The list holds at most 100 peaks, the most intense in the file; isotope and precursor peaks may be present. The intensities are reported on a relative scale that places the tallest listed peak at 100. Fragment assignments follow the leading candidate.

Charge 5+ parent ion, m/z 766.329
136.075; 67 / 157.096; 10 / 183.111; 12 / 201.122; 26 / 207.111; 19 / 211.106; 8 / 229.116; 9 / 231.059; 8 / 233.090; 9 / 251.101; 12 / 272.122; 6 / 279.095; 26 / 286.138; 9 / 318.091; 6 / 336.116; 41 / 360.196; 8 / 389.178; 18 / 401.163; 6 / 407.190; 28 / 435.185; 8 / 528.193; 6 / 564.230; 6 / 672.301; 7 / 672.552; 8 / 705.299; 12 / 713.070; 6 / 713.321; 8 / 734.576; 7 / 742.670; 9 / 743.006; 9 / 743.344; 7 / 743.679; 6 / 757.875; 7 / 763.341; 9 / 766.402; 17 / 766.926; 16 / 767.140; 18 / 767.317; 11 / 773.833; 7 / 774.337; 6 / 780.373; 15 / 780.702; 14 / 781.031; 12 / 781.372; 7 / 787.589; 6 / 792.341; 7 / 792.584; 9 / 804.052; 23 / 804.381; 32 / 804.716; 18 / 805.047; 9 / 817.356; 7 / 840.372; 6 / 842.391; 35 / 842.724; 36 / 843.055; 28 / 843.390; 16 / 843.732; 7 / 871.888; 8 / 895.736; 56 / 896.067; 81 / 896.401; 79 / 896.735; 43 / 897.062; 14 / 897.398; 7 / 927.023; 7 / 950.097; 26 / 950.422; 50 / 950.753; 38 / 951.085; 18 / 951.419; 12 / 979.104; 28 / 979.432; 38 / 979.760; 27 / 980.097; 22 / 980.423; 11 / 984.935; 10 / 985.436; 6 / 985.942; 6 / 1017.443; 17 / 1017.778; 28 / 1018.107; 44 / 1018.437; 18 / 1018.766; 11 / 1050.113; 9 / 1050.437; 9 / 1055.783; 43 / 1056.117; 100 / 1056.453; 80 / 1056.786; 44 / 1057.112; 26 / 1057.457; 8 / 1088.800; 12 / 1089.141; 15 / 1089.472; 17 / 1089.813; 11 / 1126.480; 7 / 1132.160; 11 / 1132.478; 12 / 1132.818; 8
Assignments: 705.299 y11++; 773.833 y12++ +H; 871.888 y14++ +PV; 984.935 y16++ +PE; 742.670 y18+++ +TR; 780.373 y19+++ +L; 804.052 y20+++ +A; 842.391 y21+++ +D; 895.736 y22+++ +C[Carbamidomethyl]; 950.097 y23+++ +Y; 979.104 y24+++ +S; 1017.443 y25+++ +D; 1055.783 y26+++ +D; 1088.800 y27+++ +V; 279.095 b2 +YD; 336.116 b3 +G; 435.185 b4 +V; 564.230 b5 +E; 272.122 y4-NH3++; 1132.478 b20-H2O++; 251.101 a2; 407.190 a4; 157.096 internal GV; 201.122 internal VE-CO; 211.106 internal VE-H2O; 229.116 internal VE; 231.059 internal DD; 286.138 internal GVE; 318.091 internal DDS; 401.163 internal DGVE; 136.075 imm(Y); 743.006 y18+++ M+1; 743.344 y18+++ M+2; 743.679 y18+++ M+3; 774.337 y12++ M+1; 780.702 y19+++ M+1; 781.031 y19+++ M+2; 781.372 y19+++ M+3; 804.381 y20+++ M+1; 804.716 y20+++ M+2; 805.047 y20+++ M+3; 842.724 y21+++ M+1; 843.055 y21+++ M+2; 843.390 y21+++ M+3; 896.067 y22+++ M+1; 896.401 y22+++ M+2; 896.735 y22+++ M+3; 979.432 y24+++ M+1; 979.760 y24+++ M+2; 980.097 y24+++ M+3; 985.436 y16++ M+1; 985.942 y16++ M+2; 1017.778 y25+++ M+1; 1018.107 y25+++ M+2; 1018.437 y25+++ M+3; 1056.117 y26+++ M+1; 1056.453 y26+++ M+2; 1056.786 y26+++ M+3; 1089.141 y27+++ M+1; 1089.472 y27+++ M+2; 1089.813 y27+++ M+3
Ranked matches:
1) YDGVEVDDSYC[Carbamidomethyl]DALTRPEPVHEFC[Carbamidomethyl]AGREC[Carbamidomethyl]QPR, 99%
PTMs: carbamidomethylation on C11, carbamidomethylation on C24 and carbamidomethylation on C29 | Elemental formula: C160H239N47O57S3 | Calculated mass: 3826.6410 Da | Share of listed intensity explained: 75% | Bonds covered: 17 of 31 | Neutral mass: 3826.609 Da | Order not fixed by the main ion series: Y1-D2, T15-R16, P17-E18, P19-V20, E22-R32

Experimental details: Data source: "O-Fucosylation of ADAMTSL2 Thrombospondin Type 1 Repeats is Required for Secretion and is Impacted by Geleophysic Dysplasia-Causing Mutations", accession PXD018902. The sample derives from Mus musculus. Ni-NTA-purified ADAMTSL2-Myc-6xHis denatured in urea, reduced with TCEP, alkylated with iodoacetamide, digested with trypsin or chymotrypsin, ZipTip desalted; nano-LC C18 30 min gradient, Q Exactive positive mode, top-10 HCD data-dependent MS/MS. Conditions of this sample: strain: HEK293T (expression host); material: purified recombinant ADAMTSL2-Myc-6xHis protein. Digestion protease: trypsin. The spectra come from Q Exactive, and fragmentation was by HCD.